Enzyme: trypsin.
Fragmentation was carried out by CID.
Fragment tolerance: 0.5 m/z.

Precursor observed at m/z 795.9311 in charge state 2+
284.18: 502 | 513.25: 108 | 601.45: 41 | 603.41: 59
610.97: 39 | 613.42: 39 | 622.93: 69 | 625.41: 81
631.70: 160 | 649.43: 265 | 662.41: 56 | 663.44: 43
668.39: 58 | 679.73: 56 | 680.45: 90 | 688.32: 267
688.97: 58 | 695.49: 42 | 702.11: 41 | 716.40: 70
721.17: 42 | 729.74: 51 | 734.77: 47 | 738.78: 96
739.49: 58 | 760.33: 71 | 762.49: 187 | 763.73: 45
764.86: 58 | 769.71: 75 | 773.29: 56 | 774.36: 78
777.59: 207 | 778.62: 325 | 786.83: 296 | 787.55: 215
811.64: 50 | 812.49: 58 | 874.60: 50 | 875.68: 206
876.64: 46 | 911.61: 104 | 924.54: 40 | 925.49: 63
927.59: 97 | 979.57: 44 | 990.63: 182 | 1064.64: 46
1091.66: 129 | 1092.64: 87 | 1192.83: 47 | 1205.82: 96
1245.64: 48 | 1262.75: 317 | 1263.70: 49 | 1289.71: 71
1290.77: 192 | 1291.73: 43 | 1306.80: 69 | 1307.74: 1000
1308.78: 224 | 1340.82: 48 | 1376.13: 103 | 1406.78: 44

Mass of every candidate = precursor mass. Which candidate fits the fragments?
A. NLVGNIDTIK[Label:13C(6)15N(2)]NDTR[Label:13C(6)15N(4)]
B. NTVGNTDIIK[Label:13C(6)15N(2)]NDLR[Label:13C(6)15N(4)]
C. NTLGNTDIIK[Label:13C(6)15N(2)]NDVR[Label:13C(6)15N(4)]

Choose C, NTLGNTDIIK[Label:13C(6)15N(2)]NDVR[Label:13C(6)15N(4)].

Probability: 99%
Marked peaks: y2 = 284.18; y4 = 513.25; y5 = 649.43; y6 = 762.49; y7 = 875.68; y8 = 990.63; y9 = 1091.66; y10 = 1205.82; y10(2+) = 603.41; y11 = 1262.75; b6 = 601.45; b7 = 716.40; b11 = 1192.83; b12 = 1307.74; b13 = 1406.78; y11-NH3 = 1245.64; b8-NH3 = 812.49; b9-H2O = 924.54; b9-NH3 = 925.49; b12-H2O = 1289.71; b12-NH3 = 1290.77; y12(2+) or a7 = 688.32; p-H2O(2+) = 786.83; y7 M+1 = 876.64; y9 M+1 = 1092.64; y11 M+1 = 1263.70; b12-NH3 M+1 = 1291.73; b12 M+1 = 1308.78